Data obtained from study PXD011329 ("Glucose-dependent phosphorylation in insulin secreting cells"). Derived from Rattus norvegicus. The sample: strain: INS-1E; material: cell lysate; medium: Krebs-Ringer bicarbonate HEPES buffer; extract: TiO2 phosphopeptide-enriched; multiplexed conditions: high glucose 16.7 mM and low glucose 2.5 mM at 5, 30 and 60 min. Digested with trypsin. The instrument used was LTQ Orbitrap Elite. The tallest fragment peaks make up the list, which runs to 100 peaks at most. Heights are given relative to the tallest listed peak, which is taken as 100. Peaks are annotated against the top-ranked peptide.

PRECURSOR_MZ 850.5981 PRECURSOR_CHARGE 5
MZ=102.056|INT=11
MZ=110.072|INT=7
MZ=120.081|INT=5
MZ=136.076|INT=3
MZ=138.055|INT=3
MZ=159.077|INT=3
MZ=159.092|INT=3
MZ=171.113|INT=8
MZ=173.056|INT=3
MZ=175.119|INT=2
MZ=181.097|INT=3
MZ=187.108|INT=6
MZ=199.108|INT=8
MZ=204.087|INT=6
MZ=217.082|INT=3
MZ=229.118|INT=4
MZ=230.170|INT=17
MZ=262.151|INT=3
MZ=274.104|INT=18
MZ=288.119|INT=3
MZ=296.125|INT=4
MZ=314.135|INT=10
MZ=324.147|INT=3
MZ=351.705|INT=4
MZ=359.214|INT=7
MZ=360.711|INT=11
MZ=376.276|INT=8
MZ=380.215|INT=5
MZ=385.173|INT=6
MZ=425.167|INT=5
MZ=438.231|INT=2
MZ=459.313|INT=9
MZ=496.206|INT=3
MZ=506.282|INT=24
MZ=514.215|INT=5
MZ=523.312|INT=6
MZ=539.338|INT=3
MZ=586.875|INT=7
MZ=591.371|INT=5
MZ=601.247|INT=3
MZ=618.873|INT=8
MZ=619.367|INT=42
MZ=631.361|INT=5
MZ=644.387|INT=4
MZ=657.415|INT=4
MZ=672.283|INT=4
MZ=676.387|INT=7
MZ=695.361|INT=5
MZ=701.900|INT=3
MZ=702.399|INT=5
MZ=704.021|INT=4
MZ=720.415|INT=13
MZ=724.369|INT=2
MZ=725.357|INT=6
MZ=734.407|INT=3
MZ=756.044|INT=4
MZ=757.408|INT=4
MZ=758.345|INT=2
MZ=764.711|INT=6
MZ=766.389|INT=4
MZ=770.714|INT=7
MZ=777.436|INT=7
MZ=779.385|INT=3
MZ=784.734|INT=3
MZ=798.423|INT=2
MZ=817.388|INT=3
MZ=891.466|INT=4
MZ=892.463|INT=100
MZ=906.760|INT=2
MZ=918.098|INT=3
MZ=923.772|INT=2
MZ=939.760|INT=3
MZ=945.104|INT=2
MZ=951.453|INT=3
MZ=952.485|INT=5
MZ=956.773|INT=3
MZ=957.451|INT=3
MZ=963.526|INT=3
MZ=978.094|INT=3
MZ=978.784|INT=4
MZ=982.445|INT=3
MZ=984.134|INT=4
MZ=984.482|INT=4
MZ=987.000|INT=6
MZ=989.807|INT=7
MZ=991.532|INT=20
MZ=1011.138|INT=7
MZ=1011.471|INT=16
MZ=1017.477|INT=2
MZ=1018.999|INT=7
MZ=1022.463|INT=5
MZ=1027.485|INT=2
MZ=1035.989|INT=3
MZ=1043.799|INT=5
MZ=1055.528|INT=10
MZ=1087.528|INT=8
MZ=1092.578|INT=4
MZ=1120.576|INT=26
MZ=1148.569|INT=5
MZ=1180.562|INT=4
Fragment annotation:
m/z 376.276: y(1)
m/z 523.312: y(2)
m/z 695.361: y(4)
m/z 618.873: y(7)++
m/z 676.387: y(8)++
m/z 798.423: y(10)++
m/z 984.482: y(13)++
m/z 1043.799: y(23)+++
m/z 359.214: b(1)
m/z 506.282: b(2)
m/z 619.367: b(3)
m/z 720.415: b(4)
m/z 777.436: b(5)
m/z 892.463: b(6)
m/z 991.532: b(7)
m/z 1120.576: b(8)
m/z 459.313: y(2)-CH4SO
m/z 631.361: y(4)-CH4SO
m/z 586.875: y(7)-CH4SO++
m/z 644.387: y(8)-CH4SO++
m/z 952.485: y(13)-CH4SO++
m/z 1018.999: y(14)-H3PO4++
m/z 1087.528: y(15)-H3PO4++
m/z 1180.562: y(16)-H3PO4++
m/z 702.399: b(4)-H2O
m/z 591.371: a(3)
m/z 1092.578: a(8)
m/z 159.077: internal TG
m/z 171.113: internal PT-CO
m/z 173.056: internal GD
m/z 181.097: internal PT-H2O
m/z 199.108: internal PT
m/z 217.082: internal TD
m/z 229.118: internal VE
m/z 274.104: internal TGD
m/z 288.119: internal TDA
m/z 296.125: internal PTD-H2O
m/z 314.135: internal PTD
m/z 324.147: internal WH
m/z 385.173: internal PTDA
m/z 514.215: internal PTDAE
m/z 601.247: internal PTDAES
m/z 657.415: internal DK[TMT6plex]LA
m/z 102.056: immonium E
m/z 110.072: immonium H
m/z 120.081: immonium F
m/z 159.092: immonium W
m/z 230.170: tag ion
Putative IDs:
#1 [TMT6plex]-EFITGDVEPTDAESAWHS[Phospho]ENEEDDK[TMT6plex]LAGDM[Oxidation]K[TMT6plex] (confidence 0.95)
Modified residues: a TMT 6/10/11-plex tag on the N-terminus, phosphorylation on S18, a TMT 6/10/11-plex tag on K25, oxidation on M30 and a TMT 6/10/11-plex tag on K31
Monoisotopic mass: 4247.9338 Da
Mass error: +4.8 ppm
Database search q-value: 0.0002
Neutral mass: 4247.954 Da
Order not shown by the fragments: P9-S18, E19-E21, E22-D23, K25-A27, G28-D29